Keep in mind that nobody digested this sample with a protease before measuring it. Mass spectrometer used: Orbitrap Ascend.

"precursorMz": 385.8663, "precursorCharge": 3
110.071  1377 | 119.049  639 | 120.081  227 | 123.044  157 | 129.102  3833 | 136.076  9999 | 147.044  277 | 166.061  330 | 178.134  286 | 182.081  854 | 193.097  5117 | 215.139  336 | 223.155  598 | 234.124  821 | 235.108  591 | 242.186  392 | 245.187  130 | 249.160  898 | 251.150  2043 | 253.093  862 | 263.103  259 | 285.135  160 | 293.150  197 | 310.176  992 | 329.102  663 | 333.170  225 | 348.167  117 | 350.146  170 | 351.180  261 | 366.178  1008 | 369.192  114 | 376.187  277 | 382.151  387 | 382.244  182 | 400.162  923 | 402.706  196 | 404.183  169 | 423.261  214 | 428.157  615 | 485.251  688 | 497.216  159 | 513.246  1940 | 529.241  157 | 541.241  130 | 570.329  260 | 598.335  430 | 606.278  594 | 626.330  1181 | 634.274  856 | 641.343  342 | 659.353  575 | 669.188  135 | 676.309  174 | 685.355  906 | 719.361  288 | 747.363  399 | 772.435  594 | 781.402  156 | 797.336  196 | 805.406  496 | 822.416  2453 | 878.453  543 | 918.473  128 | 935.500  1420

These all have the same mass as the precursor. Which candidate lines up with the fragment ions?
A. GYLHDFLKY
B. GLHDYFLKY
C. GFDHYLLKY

It is A, GYLHDFLKY. Matched b and y ions per candidate: 7 for A, 4 for B and 3 for C.

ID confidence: 0.99
Assignments: 136.076 Y immonium | 193.097 a2 | 822.416 y6 | 251.150 LH internal | 513.246 LHDF internal | 935.500 y7 | 110.071 H immonium | 366.178 LHD internal | 310.176 y2 | 400.162 HDF internal | 685.355 y5 | 253.093 HD internal | 182.081 y1 | 223.155 LH-CO internal | 235.108 DF-CO internal | 242.186 LK internal | 376.187 DFL internal | 570.329 y4 | 263.103 DF internal | 120.081 F immonium | 423.261 y3 | 293.150 y2-NH3 | 402.706 y6-H2O^2+ | 529.241 YLHD internal | 918.473 y7-NH3